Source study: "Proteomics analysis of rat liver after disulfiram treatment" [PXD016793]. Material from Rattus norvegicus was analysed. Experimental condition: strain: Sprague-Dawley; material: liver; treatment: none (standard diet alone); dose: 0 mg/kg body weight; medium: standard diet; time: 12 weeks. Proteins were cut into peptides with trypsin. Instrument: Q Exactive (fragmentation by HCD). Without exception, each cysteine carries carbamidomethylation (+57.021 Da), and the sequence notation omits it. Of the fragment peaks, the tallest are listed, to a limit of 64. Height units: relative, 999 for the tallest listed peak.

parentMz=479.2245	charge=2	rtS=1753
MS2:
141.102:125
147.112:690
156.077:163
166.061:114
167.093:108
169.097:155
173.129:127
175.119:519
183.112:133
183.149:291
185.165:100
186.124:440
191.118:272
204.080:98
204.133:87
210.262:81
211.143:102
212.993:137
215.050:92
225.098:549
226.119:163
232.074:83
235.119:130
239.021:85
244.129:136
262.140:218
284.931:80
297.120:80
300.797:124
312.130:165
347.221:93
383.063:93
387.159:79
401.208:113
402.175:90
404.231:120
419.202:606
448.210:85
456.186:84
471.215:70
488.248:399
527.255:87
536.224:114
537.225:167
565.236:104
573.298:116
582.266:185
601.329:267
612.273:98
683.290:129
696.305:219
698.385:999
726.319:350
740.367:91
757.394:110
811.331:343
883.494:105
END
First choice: RFDYNDK, fairly confident, 90%
PTMs: none | Calculated mass: 956.4352 Da | Error: -0.8 ppm | Explained intensity: 24% | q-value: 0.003 | Residues the ladder does not order: R1-D3
Peak identities:
- 147.112: y1
- 244.129: y2-H2O
- 262.140: y2
- 402.175: b3-NH3
- 419.202: b3
- 565.236: b4-NH3
- 582.266: b4
- 696.305: b5
- 811.331: b6
Probable co-eluting peptide: SHSSGVGKPLSPER (3+), giving y1 175.119, b2 225.098, b3 312.130, b5 456.186, y4 488.248, y5 601.329, b7 612.273, y6 698.385, b8 740.367, y8 883.494